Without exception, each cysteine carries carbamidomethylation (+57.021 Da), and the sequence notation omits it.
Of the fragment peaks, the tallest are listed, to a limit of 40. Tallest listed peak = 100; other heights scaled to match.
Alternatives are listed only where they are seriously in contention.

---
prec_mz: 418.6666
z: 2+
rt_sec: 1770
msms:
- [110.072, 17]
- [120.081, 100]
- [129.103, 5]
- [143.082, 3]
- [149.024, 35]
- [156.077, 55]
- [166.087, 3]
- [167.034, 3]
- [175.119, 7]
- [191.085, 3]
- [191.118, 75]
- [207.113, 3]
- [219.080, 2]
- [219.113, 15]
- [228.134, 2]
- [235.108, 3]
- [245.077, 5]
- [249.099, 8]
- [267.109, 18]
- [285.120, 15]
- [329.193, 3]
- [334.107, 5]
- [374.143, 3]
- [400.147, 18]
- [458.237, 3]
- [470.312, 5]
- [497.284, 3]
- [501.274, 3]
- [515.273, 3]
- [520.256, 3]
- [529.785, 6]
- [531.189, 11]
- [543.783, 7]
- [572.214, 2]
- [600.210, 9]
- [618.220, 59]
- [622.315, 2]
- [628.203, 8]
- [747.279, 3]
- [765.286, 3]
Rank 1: AFSMDEH
Certainty: secure, 99%
Other candidates: n/a
Modifications: none
Mass error: +1.9 ppm
Intensity explained: 79%
From protein: G-protein coupled receptor family C group 5 member B (GPRC5B, Q9NZH0)
Protein's organism: Homo sapiens
Stretches of unproven order: none
Marked peaks:
* 110.072 = H immonium
* 120.081 = F immonium
* 156.077 = y(1)
* 191.085 = int. SM-CO
* 191.118 = a(2)
* 207.113 = int. FS-CO
* 219.080 = int. SM
* 219.113 = b(2)
* 235.108 = int. FS
* 245.077 = int. DE
* 267.109 = y(2)-H2O
* 285.120 = y(2)
* 334.107 = int. SMD
* 374.143 = y(6)-H2O^2+
* 400.147 = y(3)
* 531.189 = y(4)
* 600.210 = y(5)-H2O
* 618.220 = y(5)
* 747.279 = y(6)-H2O
* 765.286 = y(6)

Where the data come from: Sampled organism(s): Homo sapiens. MS2 fragmentation method: HCD.